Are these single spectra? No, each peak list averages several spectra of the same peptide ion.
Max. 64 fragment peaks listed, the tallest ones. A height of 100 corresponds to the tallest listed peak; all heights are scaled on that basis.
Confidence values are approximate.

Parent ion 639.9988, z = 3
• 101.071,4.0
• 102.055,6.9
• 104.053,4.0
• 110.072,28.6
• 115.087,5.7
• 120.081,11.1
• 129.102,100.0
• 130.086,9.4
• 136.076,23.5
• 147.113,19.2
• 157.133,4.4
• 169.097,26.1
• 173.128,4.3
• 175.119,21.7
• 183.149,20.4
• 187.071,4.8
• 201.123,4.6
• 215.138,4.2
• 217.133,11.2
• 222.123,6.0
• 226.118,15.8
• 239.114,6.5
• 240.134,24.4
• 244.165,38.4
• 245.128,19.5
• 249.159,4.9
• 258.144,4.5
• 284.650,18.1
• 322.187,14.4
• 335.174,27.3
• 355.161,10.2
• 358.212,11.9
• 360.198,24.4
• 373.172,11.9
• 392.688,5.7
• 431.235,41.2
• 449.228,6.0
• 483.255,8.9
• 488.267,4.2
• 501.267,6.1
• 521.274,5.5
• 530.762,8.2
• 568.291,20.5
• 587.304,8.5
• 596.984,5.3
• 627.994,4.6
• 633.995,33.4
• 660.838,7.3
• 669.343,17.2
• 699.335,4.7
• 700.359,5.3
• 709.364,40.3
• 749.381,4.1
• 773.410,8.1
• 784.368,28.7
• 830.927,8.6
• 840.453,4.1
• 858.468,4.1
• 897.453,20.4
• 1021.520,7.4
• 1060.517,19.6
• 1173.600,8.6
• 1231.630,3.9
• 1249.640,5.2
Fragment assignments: y1+ +R = 175.119, y4+ +GAG = 360.198, y5+ +A = 431.235, y6+ +H = 568.291, y6++ = 284.650, y7+ +T = 669.343, y7++ = 335.174, y8+ +D = 784.368, y8++ = 392.688, y9+ +L = 897.453, y9++ = 449.228, y10+ +Y = 1060.517, y10++ = 530.762, y11+ +L = 1173.600, y11++ = 587.304, y12++ +F = 660.838, y13++ +P = 709.364, y14++ +K = 773.410, y15++ +D = 830.927, y16+++ +K = 596.984, b2+ +EK = 258.144, b3+ +D = 373.172, b4+ +K = 501.267, b7+ +PFL = 858.468, b10+ +YLD = 1249.640, y13-H2O++ = 700.359, b2-H2O+ = 240.134, b3-H2O+ = 355.161, b4-H2O+ = 483.255, b7-H2O+ = 840.453, b10-H2O+ = 1231.630, a1+ = 102.055, precursor-H2O+++ = 633.995, PF-CO internal = 217.133, TH internal = 239.114, PF internal = 245.128, PFL internal = 358.212, PFLY internal = 521.274, PFLYLD internal = 749.381, Imm-H = 110.072, Imm-F = 120.081, Imm-Y = 136.076
Ranking: {"EKDKPFLYLDTHAGAGR": 0.99}
Modified residues: none
Formula: C86H132N24O26
Theoretical neutral mass: 1916.9745 Da
Backbone bonds with an ion: 14 of 16
Protein's organism: Escherichia coli
Residues the ladder does not order: G14-G16

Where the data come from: This sample is of Escherichia coli origin. Fragmentation technique: HCD.